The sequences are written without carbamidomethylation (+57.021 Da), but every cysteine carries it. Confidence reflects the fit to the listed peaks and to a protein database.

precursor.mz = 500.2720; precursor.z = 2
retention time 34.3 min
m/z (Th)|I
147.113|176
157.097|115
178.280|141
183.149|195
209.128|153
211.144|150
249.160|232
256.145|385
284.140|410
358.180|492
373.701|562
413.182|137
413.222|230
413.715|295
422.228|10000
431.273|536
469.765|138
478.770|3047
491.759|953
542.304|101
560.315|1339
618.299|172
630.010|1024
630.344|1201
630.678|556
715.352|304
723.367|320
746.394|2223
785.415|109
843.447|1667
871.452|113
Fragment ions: 147.113: y(1) +K; 431.273: y(3) +QR; 560.315: y(4) +E; 746.394: y(5) +W; 373.701: y(5) 2+; 843.447: y(6) +P; 422.228: y(6) 2+; 157.097: b(1) +(+43.01)-L; 542.304: y(4)-H2O; 413.222: y(6)-H2O 2+; 413.715: y(6)-NH3 2+; 491.759: prec-NH3 2+; 256.145: int. PW-CO; 284.140: int. PW; 413.182: int. PWE
Call: (+43.01)-LPWEQRK
Conf.: strong, 90%
Lower-ranked matches: nothing close
Monoisotopic mass: 998.5298 Da; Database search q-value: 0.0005; Order taken from the database: Q5-R6

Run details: The study's record names Homo sapiens and Mus musculus. Sample details: genotype: JMJD5 wild type. The enzyme used for digestion was trypsin. Note that the data were acquired on Orbitrap Fusion Lumos with HCD fragmentation.